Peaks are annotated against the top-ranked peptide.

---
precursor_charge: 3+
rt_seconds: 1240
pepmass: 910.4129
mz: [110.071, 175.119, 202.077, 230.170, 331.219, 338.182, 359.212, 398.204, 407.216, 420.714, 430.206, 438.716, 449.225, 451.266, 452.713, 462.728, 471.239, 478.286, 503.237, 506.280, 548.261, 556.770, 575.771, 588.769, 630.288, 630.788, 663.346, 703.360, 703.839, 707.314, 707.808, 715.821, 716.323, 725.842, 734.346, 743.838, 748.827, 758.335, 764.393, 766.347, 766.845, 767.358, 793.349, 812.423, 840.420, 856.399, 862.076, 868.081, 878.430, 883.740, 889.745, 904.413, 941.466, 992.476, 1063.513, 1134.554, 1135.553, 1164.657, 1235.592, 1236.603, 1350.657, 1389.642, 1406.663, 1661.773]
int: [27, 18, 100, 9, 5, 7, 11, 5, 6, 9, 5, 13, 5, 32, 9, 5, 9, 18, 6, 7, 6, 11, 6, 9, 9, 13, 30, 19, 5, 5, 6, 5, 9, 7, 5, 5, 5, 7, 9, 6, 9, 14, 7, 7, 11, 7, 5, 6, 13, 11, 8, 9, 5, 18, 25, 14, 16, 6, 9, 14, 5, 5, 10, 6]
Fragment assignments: 110.07 [immonium H], 175.12 [y1], 230.17 [whole tag], 331.22 [a1], 338.18 [y2], 359.21 [b1], 451.27 [y3], 452.71 [b5++], 478.29 [a2], 503.24 [b6++], 506.28 [b2], 588.77 [b8++], 663.35 [y5], 703.36 [b4-CH4SO], 703.84 [y13++], 764.39 [y6], 767.36 [b4], 840.42 [b5-CH4SO], 878.43 [y7], 904.41 [b5], 941.47 [b6-CH4SO], 992.48 [y8], 1063.51 [y9], 1134.55 [y10], 1135.55 [y10 M+1], 1235.59 [y11], 1389.64 [y13-NH3], 1406.66 [y13]
Proposed sequence: (tmt)-EFM(ox)NHTGNM(ox)GNTAANNTPDLYR
How sure: high
Mods: a TMT 6/10/11-plex tag on the N-terminus, oxidation on M3 and oxidation on M9
Calculated monoisotopic mass: 2728.2173 Da
Precursor error: -0.1 ppm
Intensity explained: 51%
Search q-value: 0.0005
Source protein: Copper-binding protein MbnP-like domain-containing protein (EU348_12590, A0A411DNM6)
Precursor neutral mass: 2728.217 Da
Order not shown by the fragments: M3-N4, G7-N8, G10-N11, P18-D19

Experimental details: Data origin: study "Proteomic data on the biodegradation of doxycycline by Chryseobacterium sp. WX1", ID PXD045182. Material from Chryseobacterium sp. P567 was analysed. Digestion enzyme: trypsin. For these measurements the instrument was Orbitrap Exploris 480 and fragmentation was done by HCD.